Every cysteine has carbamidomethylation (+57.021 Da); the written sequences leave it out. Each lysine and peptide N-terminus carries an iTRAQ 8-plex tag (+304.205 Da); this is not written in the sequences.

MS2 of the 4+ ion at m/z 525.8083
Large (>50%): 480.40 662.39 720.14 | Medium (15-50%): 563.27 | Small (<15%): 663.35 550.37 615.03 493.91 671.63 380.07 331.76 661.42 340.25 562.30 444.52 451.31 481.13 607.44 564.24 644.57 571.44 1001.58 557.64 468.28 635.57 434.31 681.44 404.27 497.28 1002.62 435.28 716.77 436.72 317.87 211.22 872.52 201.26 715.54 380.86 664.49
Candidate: EEVPLELVEAHVK (0.99)
Modifications: only the fixed ones
Elemental formula: C81[13C]14H158N22[15N]2O28
Monoisotopic mass: 2099.2088 Da
Precursor mass error: -2.2 ppm
Intensity explained: 83%
Order not shown by the fragments: E1-E2, E9-H11
Ion assignments: 451.31 is y1, 550.37 is y2, 493.91 is y6^2, 615.03 is y8^2, 671.63 is y9^2, 720.14 is y10^2, 480.40 is y10^3, 563.27 is b2, 662.39 is b3, 872.52 is b5, 1001.58 is b6, 607.44 is b8^2, 564.24 is b2 isotope, 663.35 is b3 isotope, 1002.62 is b6 isotope

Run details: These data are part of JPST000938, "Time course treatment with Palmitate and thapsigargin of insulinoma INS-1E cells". Sample source (organism): Rattus rattus. The sample: material: INS-1E insulinoma cells; strain: INS-1E. Proteins were digested with trypsin. Peptides were fragmented with CID and the spectra were recorded on LTQ Orbitrap Velos. Fragment m/z values are accurate only to about 0.5.